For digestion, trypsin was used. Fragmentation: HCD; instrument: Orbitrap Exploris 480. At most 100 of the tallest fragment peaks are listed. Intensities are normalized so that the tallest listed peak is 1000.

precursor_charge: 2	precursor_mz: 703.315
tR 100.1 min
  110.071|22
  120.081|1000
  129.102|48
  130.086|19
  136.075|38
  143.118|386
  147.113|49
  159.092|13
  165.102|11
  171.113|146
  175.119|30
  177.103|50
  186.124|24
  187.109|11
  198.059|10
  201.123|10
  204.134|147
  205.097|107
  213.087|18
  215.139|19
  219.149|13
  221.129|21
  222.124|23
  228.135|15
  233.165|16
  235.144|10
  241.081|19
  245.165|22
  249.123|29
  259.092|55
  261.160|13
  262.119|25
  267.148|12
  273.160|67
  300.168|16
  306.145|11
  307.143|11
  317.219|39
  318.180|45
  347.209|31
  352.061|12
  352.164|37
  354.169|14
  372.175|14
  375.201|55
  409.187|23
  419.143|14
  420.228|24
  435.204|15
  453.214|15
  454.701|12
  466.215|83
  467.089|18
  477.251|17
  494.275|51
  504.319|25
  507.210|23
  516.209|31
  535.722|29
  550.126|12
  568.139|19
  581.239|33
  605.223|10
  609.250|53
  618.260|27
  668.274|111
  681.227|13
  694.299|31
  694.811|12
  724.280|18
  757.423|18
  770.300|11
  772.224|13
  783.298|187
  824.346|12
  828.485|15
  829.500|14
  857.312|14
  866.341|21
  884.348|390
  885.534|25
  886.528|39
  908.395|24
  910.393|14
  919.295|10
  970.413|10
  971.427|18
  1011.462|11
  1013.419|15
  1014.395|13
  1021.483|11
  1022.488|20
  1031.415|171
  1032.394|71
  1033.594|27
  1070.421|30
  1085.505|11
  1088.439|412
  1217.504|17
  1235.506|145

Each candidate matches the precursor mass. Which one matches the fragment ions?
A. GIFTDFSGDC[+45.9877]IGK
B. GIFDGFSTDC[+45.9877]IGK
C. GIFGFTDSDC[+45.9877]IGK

GIFGFTDSDC[+45.9877]IGK, listed as C. A count of matched b and y ions gives 10 for A, 10 for B and 16 for C.

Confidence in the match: 99%
Ion assignments:
F immonium	120.081
y10	1088.439
y8	884.348
a2	143.118
y7	783.298
y9	1031.415
y2	204.134
b2	171.113
y11	1235.506
y6	668.274
int(FG)	205.097
y4	466.215
b4	375.201
y11-H2O++	609.250
int(FG-CO)	177.103
y1	147.113
y1-H2O	129.102
b3	318.180
y3	317.219
int(FGF)	352.164
y5	581.239
y9++	516.209
precursor-H2O++	694.299
a4	347.209
y10-H2O	1070.421
int(FT)	249.123
y10-H2O++	535.722
y11++	618.260
y2-H2O	186.124
y9-H2O++	507.210
y8-H2O	866.341
int(FT-CO)	221.129
y1-NH3	130.086
int(DSDC[+45.9877])	467.089
y11-H2O	1217.504
b3-H2O	300.168
int(IF-CO)	233.165
int(FGFT)	453.214
int(TDSD)	419.143
int(IF)	261.160
y9-NH3	1014.395
int(SDC[+45.9877])	352.061
int(GFT)	306.145
y2-NH3	187.109